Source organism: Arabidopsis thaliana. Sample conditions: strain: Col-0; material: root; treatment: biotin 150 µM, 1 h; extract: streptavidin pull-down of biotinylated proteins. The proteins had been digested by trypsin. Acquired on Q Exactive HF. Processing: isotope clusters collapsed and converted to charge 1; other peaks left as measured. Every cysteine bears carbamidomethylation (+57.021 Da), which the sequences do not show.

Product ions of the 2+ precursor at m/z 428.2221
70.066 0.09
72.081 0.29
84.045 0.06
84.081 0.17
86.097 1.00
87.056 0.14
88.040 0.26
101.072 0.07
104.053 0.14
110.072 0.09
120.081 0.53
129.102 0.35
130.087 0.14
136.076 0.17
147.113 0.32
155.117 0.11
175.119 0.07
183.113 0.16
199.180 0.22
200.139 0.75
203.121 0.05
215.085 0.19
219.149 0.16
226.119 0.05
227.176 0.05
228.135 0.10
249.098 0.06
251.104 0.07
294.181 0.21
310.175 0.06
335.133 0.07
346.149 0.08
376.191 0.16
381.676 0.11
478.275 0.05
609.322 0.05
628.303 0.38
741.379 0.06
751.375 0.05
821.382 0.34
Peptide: NLGNYFK
Confidence in the match: highly likely
Precursor mass error: +1.2 ppm | Share of listed intensity explained: 58% | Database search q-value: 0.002 | Measured neutral mass: 854.430 Da | Order not shown by the fragments: N1-L2, G3-Y5
Assignments: 147.11 is y1 +K | 294.18 is y2 +F | 628.30 is y5 +GNY | 228.14 is b2 +NL | 129.10 is y1-H2O | 130.09 is y1-NH3 | 87.06 is a1 | 200.14 is a2 | 335.13 is GNY internal | 84.08 is imm K-NH3 | 86.10 is imm L/I | 120.08 is imm F | 136.08 is imm Y